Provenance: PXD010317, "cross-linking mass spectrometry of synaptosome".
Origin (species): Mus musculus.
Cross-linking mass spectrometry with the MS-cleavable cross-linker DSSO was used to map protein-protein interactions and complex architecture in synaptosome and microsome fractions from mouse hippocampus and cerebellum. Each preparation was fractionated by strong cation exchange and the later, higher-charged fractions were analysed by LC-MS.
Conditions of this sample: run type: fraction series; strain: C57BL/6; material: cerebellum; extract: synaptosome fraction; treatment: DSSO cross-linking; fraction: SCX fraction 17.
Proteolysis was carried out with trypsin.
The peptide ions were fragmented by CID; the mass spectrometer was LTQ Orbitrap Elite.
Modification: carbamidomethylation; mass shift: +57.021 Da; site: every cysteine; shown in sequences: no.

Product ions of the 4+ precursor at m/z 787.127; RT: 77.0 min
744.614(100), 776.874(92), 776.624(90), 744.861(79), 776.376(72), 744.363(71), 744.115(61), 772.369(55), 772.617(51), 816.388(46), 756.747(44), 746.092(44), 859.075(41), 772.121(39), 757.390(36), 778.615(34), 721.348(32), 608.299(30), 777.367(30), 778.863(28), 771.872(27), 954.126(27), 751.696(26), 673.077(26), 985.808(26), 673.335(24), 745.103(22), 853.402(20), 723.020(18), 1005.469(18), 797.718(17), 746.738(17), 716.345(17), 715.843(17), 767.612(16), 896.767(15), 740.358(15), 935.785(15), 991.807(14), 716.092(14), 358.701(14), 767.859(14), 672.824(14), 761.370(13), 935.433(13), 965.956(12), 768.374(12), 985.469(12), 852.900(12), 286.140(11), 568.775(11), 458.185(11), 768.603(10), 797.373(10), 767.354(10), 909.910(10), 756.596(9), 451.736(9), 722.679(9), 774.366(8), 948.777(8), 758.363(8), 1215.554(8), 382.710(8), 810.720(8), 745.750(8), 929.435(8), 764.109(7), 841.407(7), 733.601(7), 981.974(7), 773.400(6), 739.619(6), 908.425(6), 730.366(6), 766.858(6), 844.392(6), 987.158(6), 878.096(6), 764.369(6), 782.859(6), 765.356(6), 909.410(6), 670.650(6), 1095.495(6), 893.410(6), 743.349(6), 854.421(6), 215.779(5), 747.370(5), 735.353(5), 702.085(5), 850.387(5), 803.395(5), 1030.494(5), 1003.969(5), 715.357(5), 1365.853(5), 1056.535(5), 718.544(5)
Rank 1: [Carbamyl]-ELGDIQGHSRPVNEEPEPSEADAAGRWR
Match confidence: very weak
Fragment annotation: 358.701 [y6++] | 451.736 [y8++] | 608.299 [y11++] | 672.824 [y12++] | 721.348 [y13++] | 850.387 [y15++] | 1005.469 [y18++] | 670.650 [y18+++] | 722.679 [y19+++] | 751.696 [y20+++] | 797.373 [y21+++] | 816.388 [y22+++] | 859.075 [y23+++] | 896.767 [y24+++] | 954.126 [y26+++] | 715.843 [y26++++] | 991.807 [y27+++] | 744.115 [y27++++] | 286.140 [b2] | 458.185 [b4] | 893.410 [b8] | 568.775 [b10++] | 852.900 [b15++] | 965.956 [b17++] | 772.369 [b21+++] | 1215.554 [b22++] | 776.874 [y14-H2O++] | 777.367 [y14-NH3++] | 715.357 [b13-NH3++] | 844.392 [b15-NH3++] | 782.859 [precursor-NH3++++] | 716.092 [y26++++ iso1] | 716.345 [y26++++ iso2] | 723.020 [y19+++ iso1] | 744.363 [y27++++ iso1] | 744.614 [y27++++ iso2] | 744.861 [y27++++ iso3] | 853.402 [b15++ iso1]